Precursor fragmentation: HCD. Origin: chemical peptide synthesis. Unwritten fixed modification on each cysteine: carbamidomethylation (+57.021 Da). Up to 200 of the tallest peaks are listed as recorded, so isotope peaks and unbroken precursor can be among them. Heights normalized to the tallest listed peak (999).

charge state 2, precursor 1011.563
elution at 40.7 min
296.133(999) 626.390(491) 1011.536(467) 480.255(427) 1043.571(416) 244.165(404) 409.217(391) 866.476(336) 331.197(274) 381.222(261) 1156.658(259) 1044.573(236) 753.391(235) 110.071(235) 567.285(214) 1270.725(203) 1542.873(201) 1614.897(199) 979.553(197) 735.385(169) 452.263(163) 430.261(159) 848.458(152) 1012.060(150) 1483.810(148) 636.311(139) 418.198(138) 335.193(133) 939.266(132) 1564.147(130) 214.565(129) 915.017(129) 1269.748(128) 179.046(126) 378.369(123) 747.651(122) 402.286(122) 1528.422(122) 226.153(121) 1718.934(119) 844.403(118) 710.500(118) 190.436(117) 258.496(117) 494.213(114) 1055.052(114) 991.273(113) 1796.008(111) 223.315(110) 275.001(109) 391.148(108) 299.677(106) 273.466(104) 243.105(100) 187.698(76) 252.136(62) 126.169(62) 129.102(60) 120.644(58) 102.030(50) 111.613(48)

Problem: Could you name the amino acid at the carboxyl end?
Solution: K, that is, lysine.

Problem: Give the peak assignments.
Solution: 110.071 (imm(H)), 129.102 (y1-18), 226.153 (y2-18), 244.165 (y2), 296.133 (b3), 331.197 (y3), 381.222 (a4), 409.217 (b4), 430.261 (y4), 452.263 (a5), 480.255 (b5), 567.285 (b6), 626.390 (y6), 636.311 (b7-18), 735.385 (b8-18), 753.391 (b8), 848.458 (b9-18), 866.476 (b9), 979.553 (b10), 1043.571 (y10), 1044.573 (y10 isotope), 1156.658 (y11), 1269.748 (y12), 1542.873 (y15)

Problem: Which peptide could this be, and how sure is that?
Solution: TGHLASSVLISTTQPVVSPK
Estimated confidence: 99%

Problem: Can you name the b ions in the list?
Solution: b3, b4, b5, b6, b8, b9 and b10.